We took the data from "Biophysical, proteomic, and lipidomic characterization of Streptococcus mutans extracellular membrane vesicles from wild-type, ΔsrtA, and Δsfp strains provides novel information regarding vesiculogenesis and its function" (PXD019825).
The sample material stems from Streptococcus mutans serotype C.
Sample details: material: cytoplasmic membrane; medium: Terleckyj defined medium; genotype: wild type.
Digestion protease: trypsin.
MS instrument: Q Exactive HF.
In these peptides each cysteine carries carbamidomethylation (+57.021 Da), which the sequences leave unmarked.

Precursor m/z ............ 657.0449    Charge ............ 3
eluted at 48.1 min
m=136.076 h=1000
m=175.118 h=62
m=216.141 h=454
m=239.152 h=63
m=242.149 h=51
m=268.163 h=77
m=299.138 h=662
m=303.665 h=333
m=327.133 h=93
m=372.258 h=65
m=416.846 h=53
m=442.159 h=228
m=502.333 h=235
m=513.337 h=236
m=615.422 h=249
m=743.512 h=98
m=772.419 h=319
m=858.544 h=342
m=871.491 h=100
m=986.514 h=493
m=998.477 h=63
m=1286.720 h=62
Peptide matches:
1) KQLNQASNNIDKLLITR (prob. 0.90)
Mass error: +0.6 ppm | Intensity explained: 22% | Neutral mass: 1968.113 Da | Stretches of unproven order: K1-A6, S7-I10, L14-T16
Fragment ions: 175.118: y1; 239.152: b2-H2O; 372.258: y6++; 502.333: y4; 615.422: y5; 743.512: y6; 858.544: y7; 1286.720: y11
Likely interfering peptide: YYDVDGSPVAVK, charge 2, m/z 656.82; its peaks: 327.133: b2; 442.159: b3; 513.337: y5; 772.419: y8; 871.491: y9; 986.514: y10